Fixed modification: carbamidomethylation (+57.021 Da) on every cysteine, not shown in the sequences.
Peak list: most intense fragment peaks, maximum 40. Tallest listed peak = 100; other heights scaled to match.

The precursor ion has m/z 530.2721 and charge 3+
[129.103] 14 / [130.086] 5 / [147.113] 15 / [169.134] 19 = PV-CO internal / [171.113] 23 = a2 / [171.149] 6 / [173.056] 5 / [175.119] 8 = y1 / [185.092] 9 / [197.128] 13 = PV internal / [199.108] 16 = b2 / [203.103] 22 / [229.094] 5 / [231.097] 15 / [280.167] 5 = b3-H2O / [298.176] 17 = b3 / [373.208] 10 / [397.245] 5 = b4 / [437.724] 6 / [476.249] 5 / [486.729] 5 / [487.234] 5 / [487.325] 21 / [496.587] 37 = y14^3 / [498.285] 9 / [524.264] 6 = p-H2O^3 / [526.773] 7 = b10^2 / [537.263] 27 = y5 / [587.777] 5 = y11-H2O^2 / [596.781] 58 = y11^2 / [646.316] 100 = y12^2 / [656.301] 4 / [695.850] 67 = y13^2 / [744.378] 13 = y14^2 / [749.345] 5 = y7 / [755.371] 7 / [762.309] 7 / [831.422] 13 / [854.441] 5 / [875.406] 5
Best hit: TPVVESARPN(deam)STSSR, high, 99%
Chemical formula: C64H109N21O26; Theoretical neutral mass: 1587.7853 Da; Precursor error: +5.8 ppm; Explained intensity: 68%; Protein match: Autism susceptibility gene 2 protein (AUTS2, Q8WXX7); Position in protein: 946-960; Protein's organism: Homo sapiens; Observed mass: 1587.794 Da; Order not shown by the fragments: E5-R8, P9-N10, S11-S14

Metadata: Species: Homo sapiens. Recorded for this sample: strain: U2OS; treatment: hydroxyurea; time: 24 h; extract: His10-SUMO-2 conjugate purification (denaturing). Digestion enzyme: trypsin. These are HCD spectra.